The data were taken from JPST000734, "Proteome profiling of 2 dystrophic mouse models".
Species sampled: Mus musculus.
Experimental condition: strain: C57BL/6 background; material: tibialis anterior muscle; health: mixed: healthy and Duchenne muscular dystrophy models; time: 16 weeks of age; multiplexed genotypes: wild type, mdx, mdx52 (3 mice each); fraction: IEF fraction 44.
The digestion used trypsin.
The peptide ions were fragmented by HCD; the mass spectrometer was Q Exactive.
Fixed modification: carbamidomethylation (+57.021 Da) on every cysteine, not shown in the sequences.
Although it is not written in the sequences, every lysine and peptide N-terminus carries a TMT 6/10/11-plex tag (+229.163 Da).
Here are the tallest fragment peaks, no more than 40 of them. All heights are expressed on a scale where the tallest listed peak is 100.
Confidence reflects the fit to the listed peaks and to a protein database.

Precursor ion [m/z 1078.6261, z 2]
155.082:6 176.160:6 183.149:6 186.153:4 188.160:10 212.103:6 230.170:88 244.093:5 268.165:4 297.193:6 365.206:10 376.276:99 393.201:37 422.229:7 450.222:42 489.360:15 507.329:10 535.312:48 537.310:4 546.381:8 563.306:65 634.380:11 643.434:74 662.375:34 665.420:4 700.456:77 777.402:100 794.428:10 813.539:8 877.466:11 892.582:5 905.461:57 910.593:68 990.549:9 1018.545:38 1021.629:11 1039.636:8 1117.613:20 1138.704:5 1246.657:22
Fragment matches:
  376.276 y1+ +K
  489.360 y2+ +I
  546.381 y3+ +G
  643.434 y4+ +P
  700.456 y5+ +G
  813.539 y6+ +L
  910.593 y7+ +P
  1039.636 y8+ +E
  1138.704 y9+ +V
  393.201 b1+ +M(diox)
  450.222 b2+ +G
  563.306 b3+ +L
  662.375 b4+ +V
  777.402 b5+ +D
  905.461 b6+ +Q
  1018.545 b7+ +L
  1117.613 b8+ +V
  1246.657 b9+ +E
  1021.629 y8-H2O+
  365.206 a1+
  422.229 a2+
  535.312 a3+
  634.380 a4+
  877.466 a6+
  990.549 a7+
  155.082 internal GP
  212.103 internal GPG
  244.093 internal DQ
  268.165 internal PLG
  230.170 cleaved tag
Proposed peptide: M(diox)GLVDQLVEPLGPGIK
Probability: 0.90
Mods: dioxidation on M1
Calculated monoisotopic mass: 2155.2328 Da
Mass error: +2.2 ppm
Bonds covered: 15 of 15
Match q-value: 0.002
Source protein: Trifunctional enzyme subunit alpha, mitochondrial (Hadha, Q8BMS1)
Species: Mus musculus
Precursor neutral mass: 2155.238 Da